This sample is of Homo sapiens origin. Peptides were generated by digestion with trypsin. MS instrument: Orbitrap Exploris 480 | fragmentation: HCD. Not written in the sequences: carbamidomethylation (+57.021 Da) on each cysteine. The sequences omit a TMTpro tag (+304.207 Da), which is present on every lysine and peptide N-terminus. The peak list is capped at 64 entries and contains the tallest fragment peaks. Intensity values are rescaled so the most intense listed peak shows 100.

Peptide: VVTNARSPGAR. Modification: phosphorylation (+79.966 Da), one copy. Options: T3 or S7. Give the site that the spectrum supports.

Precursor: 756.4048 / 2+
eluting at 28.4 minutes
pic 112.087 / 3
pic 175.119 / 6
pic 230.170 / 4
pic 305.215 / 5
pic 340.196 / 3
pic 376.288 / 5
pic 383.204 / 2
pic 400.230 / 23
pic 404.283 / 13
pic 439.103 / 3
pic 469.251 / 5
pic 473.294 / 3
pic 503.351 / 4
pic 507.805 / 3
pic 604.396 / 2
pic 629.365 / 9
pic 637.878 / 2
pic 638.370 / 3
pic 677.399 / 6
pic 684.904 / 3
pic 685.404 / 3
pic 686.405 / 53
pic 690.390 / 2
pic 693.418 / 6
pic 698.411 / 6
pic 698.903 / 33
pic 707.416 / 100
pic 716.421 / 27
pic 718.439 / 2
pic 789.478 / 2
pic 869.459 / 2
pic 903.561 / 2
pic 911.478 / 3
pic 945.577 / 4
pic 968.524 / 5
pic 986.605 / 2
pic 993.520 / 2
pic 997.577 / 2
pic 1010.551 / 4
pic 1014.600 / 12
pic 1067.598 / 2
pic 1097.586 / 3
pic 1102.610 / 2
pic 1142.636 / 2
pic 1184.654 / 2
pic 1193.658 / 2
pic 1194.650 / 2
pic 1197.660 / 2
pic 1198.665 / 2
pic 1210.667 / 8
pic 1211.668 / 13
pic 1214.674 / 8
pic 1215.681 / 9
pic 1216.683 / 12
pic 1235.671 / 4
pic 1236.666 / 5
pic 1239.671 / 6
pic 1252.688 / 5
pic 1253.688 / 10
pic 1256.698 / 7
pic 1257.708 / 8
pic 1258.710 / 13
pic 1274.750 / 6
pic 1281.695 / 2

It is S7, and not T3, that fits b6++ at 473.294, b3 at 604.396 and b6 at 945.577. The site is S7, and the peptide is written VVTNARS[+79.9663]PGAR.

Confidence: secure
Ion assignments:
mz,ion
175.12,y1
400.23,y4
404.28,b1
503.35,b2
604.40,b3
718.44,b4
789.48,b5
945.58,b6
473.29,b6++
383.20,y4-NH3
469.25,y5-H3PO4
911.48,y9-H3PO4
1010.55,y10-H3PO4
1014.60,b7-H3PO4
507.81,b7-H3PO4++
376.29,a1
707.42,prec-H3PO4++
112.09,R-NH3 immonium
305.22,intact tag